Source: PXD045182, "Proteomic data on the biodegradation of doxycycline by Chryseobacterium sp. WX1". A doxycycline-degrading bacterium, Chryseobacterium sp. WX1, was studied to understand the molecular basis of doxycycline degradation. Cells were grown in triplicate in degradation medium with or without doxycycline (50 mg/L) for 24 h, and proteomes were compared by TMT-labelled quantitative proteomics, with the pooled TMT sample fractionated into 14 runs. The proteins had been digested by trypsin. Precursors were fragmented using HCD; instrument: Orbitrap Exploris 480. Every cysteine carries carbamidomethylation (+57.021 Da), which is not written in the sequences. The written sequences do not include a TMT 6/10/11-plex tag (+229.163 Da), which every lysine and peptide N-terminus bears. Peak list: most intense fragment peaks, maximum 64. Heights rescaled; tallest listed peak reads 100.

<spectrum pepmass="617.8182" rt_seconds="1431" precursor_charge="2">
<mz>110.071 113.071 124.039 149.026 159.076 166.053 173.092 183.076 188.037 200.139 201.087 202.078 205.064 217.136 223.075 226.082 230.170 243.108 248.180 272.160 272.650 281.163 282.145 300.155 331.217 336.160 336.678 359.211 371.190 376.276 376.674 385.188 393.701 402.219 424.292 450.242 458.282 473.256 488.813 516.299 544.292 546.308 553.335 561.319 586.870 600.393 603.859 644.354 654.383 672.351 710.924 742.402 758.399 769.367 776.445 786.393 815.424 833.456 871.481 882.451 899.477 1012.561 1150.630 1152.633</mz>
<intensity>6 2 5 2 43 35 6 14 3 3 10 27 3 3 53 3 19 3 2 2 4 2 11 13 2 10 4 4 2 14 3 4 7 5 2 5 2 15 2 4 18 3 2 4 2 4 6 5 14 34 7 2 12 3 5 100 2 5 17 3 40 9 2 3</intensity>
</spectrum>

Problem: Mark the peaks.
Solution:
y1 +M(ox)	166.053
y2 +G	223.075
y3 +I	336.160
b1 +E	359.211
b2 +N	473.256
b3 +A	544.292
b4 +Q	672.351
b5 +N	786.393
b6 +I	899.477
b7 +I	1012.561
y2-CH4SO	159.076
y2-H2O	205.064
y3-CH4SO	272.160
b5-NH3	769.367
b6-NH3	882.451
a1	331.217
a3	516.299
a4	644.354
a5	758.399
a6	871.481
QN internal	243.108
whole tag	230.170

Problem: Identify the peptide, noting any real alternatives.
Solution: ENAQNIIGM(ox) [0.99]

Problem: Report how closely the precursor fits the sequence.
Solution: Taking 617.8186 as the calculated m/z, the error equals -0.6 ppm.

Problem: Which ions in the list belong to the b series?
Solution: b1, b2, b3, b4, b5, b6 and b7.